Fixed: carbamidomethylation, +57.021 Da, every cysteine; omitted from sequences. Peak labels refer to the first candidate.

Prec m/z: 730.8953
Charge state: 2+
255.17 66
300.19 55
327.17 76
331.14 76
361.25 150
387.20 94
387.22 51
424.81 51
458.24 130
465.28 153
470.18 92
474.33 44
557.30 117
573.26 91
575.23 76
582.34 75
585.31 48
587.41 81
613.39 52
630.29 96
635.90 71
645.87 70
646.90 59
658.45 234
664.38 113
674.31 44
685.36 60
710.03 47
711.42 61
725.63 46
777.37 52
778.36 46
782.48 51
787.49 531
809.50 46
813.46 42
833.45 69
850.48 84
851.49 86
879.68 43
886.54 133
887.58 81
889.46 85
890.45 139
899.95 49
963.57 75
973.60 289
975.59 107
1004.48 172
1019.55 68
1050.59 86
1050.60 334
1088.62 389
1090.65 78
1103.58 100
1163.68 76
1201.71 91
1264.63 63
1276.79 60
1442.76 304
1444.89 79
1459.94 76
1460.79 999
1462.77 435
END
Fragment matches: {"361.25": "y2", "474.33": "y3", "587.41": "y4", "658.45": "y5", "787.49": "y6", "973.60": "y8", "1088.62": "y9", "1201.71": "y10", "575.23": "b6", "674.31": "b7", "470.18": "b5-H2O", "1460.79": "p"}
Match: GDSLDSVEALIK[hydroxyisobutyryl]K [40%]; GDSLDSVEALLK[hydroxyisobutyryl]K [40%]; something else [20%]
These differ only by I and L, which have the same mass.

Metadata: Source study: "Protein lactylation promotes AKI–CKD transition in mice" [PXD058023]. The material is from Mus musculus. Recorded for this sample: material: kidney. Enzymatic digestion was performed using trypsin. The measurements were made on timsTOF Pro. Multiply charged fragments may be listed at their singly charged m/z, since the data were charge-deconvoluted.